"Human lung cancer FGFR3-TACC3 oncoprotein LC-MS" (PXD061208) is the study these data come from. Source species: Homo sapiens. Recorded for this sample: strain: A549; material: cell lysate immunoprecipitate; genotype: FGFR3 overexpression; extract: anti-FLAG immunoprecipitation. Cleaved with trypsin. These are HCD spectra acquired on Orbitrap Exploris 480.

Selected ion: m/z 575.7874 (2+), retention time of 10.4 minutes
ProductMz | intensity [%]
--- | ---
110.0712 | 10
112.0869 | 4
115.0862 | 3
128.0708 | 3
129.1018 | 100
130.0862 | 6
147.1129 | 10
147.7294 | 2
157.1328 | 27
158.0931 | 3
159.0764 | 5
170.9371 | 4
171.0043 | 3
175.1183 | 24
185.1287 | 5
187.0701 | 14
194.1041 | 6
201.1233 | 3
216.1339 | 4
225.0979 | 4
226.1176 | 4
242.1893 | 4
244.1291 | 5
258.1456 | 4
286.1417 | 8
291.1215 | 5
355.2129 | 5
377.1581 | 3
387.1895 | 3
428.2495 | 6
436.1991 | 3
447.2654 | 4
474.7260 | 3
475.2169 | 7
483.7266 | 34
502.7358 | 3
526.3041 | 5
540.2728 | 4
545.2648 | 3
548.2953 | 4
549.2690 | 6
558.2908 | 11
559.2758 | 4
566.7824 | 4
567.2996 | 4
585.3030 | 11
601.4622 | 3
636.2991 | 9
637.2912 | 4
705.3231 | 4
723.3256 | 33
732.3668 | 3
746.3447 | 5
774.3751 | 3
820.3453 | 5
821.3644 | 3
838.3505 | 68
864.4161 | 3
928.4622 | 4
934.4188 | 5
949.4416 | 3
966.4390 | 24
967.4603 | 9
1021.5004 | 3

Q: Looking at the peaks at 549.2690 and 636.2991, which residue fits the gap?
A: The distance between the peaks is 87.0301, which fits the residue mass of serine (S), 87.0320.

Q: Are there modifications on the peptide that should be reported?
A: No modifications to list.

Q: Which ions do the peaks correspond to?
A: 175.1183 y1, 549.2690 y5, 636.2991 y6, 723.3256 y7, 838.3505 y8, 966.4390 y9, 483.7266 y9²⁺, 540.2728 y10²⁺, 185.1287 b2, 428.2495 b4, 258.1456 b5²⁺, 158.0931 y1-NH3, 705.3231 y7-H2O, 820.3453 y8-H2O, 474.7260 y9-H2O²⁺, 475.2169 y9-NH3²⁺, 157.1328 a2, 566.7824 parent-H2O²⁺, 159.0764 GT internal, 216.1339 KD-CO internal, 244.1291 KD internal, 112.0869 immonium R-NH3

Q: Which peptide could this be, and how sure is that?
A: ALKDSSSGTER (high)

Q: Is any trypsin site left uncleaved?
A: The number of missed sites is 1: after K3.